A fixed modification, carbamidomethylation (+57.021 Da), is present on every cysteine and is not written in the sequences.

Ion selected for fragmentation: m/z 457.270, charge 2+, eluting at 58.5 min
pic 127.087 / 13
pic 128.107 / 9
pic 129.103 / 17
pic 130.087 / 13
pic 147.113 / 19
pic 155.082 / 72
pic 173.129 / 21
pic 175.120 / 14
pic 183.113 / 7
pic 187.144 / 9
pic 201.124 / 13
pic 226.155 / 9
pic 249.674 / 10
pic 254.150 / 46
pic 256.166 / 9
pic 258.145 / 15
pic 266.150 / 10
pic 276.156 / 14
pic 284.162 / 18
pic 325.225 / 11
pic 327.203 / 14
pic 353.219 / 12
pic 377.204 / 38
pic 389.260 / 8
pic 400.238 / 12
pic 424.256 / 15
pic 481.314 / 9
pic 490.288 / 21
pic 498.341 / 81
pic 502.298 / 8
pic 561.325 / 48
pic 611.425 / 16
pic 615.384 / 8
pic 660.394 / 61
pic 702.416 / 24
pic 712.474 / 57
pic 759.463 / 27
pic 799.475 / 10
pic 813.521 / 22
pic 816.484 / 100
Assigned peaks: [(816.484, "y8"), (155.082, "b2"), (660.394, "y6"), (561.325, "y5"), (254.150, "b3"), (377.204, "y3"), (759.463, "y7"), (490.288, "y4"), (147.113, "y1"), (129.103, "y1-H2O"), (424.256, "b5"), (258.145, "y2-H2O"), (327.203, "int(GVVA)"), (276.156, "y2"), (130.087, "y1-NH3"), (127.087, "a2"), (353.219, "b4"), (325.225, "a4"), (226.155, "a3"), (256.166, "int(GVV)")]
Proposed peptide: PGVVALTEK
ID confidence: confident
PTMs: none
Elemental formula: C41H72N10O13
Theoretical neutral mass: 912.5280 Da
Share of listed intensity explained: 61%
Measured neutral mass: 912.525 Da

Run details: Source organism: Moorella thermoacetica ATCC 39073. Experimental condition: strain: ATCC 39073. Proteolysis was carried out with trypsin. Acquisition details: instrument Orbitrap Fusion Lumos, fragmentation HCD.